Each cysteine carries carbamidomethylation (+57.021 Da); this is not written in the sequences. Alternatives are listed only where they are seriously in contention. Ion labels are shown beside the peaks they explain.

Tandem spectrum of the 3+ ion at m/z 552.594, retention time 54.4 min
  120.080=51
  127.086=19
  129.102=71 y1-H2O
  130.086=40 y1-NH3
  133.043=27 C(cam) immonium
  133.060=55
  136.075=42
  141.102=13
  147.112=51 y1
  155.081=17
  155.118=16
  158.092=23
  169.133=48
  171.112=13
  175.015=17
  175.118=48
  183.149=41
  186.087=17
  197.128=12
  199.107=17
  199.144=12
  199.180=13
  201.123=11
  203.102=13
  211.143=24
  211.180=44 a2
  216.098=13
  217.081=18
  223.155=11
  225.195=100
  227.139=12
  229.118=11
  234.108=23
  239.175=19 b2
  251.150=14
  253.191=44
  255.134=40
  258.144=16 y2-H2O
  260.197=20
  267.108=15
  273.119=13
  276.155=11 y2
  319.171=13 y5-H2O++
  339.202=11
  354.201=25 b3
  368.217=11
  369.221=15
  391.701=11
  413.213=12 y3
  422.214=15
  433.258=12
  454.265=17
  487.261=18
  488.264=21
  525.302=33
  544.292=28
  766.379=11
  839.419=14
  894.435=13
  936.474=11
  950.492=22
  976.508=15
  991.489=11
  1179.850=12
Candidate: [Delta:H(2)C(2)]-VLDANSCQSELHEK
Confidence: 40%
Alternative assignments: other [60%]

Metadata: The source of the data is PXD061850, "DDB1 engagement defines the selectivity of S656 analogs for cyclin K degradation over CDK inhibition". In terms of species, the sample is from Homo sapiens. Recorded for this sample: strain: OCI-AML5; material: cells. Proteolysis: trypsin. The spectra come from Q Exactive HF, and fragmentation was by HCD.